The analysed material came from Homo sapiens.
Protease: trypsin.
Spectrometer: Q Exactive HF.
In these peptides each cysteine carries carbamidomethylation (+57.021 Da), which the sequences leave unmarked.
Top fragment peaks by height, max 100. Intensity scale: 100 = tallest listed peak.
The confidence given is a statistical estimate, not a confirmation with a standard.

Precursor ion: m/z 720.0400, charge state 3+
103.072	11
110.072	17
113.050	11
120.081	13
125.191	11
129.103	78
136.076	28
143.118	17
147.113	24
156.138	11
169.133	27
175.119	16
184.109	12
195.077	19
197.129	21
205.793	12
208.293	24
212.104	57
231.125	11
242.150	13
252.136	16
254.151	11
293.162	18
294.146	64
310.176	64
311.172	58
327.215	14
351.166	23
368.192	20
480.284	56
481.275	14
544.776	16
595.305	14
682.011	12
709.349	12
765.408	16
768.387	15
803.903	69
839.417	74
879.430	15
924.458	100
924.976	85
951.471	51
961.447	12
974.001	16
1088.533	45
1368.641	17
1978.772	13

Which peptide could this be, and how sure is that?
NPVGIAAGFDKHGEAVDGLYK
P(correct): 0.90

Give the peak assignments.
| m/z | ion |
|---|---|
| 110.072 | immonium H |
| 120.081 | immonium F |
| 129.103 | y1-H2O |
| 136.076 | immonium Y |
| 147.113 | y1 |
| 169.133 | int(PV-CO) |
| 184.109 | a2 |
| 195.077 | b2-NH3 |
| 197.129 | int(PV) |
| 212.104 | b2 |
| 242.150 | int(GIA) |
| 254.151 | int(PVG) |
| 293.162 | b3-H2O |
| 294.146 | b3-NH3 |
| 310.176 | y2 |
| 311.172 | b3 |
| 351.166 | b4-NH3 |
| 368.192 | b4 |
| 480.284 | y4 |
| 481.275 | b5 |
| 544.776 | y10++ |
| 595.305 | y5 |
| 765.408 | y7 |
| 768.387 | y14++ |
| 803.903 | y15++ |
| 839.417 | y16++ |
| 924.458 | y18++ |
| 924.976 | b19++ |
| 951.471 | y9 |
| 974.001 | y19++ |
| 1088.533 | y10 |

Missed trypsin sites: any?
1, after K11.

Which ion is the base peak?
That peak, m/z 924.458, is y18++: the last 18 residues (GIAAGFDKHGEAVDGLYK), charge 2+.

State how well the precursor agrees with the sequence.
Expected m/z 720.0358; deviation +5.9 ppm.

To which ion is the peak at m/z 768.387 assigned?
That's y14++ at m/z 768.387, in other words the last 14 residues (GFDKHGEAVDGLYK), charge 2+.